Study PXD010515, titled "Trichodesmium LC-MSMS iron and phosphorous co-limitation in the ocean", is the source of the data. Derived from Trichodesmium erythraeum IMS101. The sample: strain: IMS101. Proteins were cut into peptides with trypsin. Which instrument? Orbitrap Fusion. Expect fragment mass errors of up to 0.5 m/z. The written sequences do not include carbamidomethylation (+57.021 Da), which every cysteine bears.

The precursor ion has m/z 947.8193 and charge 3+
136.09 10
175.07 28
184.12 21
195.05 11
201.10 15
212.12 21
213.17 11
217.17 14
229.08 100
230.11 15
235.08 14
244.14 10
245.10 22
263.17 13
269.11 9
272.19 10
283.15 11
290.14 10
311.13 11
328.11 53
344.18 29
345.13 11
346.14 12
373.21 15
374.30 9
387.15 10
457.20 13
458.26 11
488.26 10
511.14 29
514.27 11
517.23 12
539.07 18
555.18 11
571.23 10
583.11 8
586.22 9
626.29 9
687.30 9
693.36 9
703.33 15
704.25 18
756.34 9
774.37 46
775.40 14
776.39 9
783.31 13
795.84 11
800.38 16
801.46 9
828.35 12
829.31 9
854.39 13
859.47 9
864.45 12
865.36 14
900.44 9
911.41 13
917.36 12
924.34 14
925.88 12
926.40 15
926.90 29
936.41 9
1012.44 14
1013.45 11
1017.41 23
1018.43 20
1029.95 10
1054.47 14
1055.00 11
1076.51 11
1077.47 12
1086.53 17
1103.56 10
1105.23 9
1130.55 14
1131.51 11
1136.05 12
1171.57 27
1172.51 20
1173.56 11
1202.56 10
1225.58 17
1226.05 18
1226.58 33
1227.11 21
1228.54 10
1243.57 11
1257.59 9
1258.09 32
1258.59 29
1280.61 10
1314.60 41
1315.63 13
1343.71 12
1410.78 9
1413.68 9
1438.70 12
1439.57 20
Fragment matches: 373.21 is y3+; 488.26 is y4+; 864.45 is y7+; 1076.51 is y9+; 1343.71 is y12+; 865.36 is y15++; 1258.09 is y23++; 229.08 is b2+; 328.11 is b3+; 1171.57 is y10-H2O+; 311.13 is b3-NH3+; 201.10 is a2+; 1226.58 is b23-H2O++ or b23-NH3++; 1172.51 is y10-H2O+ isotope
Match: NNVPFVLAGSIRDDGPLPDTQM[Oxidation]DLIK
Confidence: 0.90
Chemical formula: C124H201N33O41S; Theoretical neutral mass: 2840.4378 Da; Explained intensity: 23%; Bond coverage: 8 of 25; Protein match: ornithine cyclodeaminase (Tery_4659, Q10VU6); Location: 590-615; Residues whose order the peaks leave open: P4-I11, R12-D14, G15-L17, P18-D19, T20-M22, L24-K26